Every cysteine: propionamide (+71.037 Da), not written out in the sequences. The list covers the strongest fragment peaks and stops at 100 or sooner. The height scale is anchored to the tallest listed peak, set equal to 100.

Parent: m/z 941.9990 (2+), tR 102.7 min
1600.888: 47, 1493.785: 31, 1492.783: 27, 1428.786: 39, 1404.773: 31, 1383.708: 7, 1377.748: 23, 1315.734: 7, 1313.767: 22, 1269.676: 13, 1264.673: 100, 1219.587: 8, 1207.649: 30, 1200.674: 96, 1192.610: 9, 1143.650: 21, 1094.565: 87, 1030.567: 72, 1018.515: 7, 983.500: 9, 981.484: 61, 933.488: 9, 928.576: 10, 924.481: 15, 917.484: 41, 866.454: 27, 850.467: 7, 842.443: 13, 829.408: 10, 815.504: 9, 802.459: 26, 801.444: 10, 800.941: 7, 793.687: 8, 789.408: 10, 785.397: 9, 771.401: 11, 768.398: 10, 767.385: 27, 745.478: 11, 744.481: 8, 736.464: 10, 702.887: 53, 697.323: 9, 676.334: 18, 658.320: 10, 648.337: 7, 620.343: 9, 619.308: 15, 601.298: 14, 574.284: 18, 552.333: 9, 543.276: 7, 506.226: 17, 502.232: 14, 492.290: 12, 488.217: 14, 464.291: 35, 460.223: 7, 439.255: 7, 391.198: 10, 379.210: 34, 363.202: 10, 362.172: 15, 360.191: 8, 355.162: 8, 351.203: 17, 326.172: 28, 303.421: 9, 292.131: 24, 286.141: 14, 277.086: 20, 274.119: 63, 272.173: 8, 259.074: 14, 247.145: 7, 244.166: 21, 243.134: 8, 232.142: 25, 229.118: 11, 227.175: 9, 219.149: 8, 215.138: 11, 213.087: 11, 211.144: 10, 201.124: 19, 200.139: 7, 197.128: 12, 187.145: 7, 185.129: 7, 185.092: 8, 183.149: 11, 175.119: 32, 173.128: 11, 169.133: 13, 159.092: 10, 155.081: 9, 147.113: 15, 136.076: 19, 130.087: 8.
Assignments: 175.119 = y1; 232.142 = y2; 379.210 = y3; 492.290 = y4; 620.343 = y5; 767.385 = y6; 866.454 = y7; 981.484 = y8; 1094.565 = y9; 1207.649 = y10; 1264.673 = y11; 1377.748 = y12; 1492.783 = y13; 292.131 = b3; 391.198 = b4; 506.226 = b5; 619.308 = b6; 676.334 = b7; 789.408 = b8; 802.459 = y7-CH4SO; 917.484 = y8-CH4SO; 1030.567 = y9-CH4SO; 1143.650 = y10-CH4SO; 1200.674 = y11-CH4SO; 1313.767 = y12-CH4SO; 1428.786 = y13-CH4SO; 274.119 = b3-H2O; 488.217 = b5-H2O; 601.298 = b6-H2O; 658.320 = b7-H2O; 771.401 = b8-H2O; 363.202 = a4; 648.337 = a7; 933.488 = p-NH3(2+); 286.141 = internal DLG; 362.172 = internal FVD; 1493.785 = y13+i
First choice: GSFVDLGILDVM(ox)QIFGR - 99%
Modified residues: oxidation on M12
Molecular formula: C85H135N21O25S
Precursor error: +9.3 ppm
Explained intensity: 58%
From protein: Activating signal cointegrator 1 complex subunit 3 (ASCC3, Q8N3C0)
Location: 836-852
Protein's organism: Homo sapiens
Residues whose order the peaks leave open: G1-F3

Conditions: Species: Homo sapiens. Digest: trypsin. Instrument: Q Exactive HF, HCD.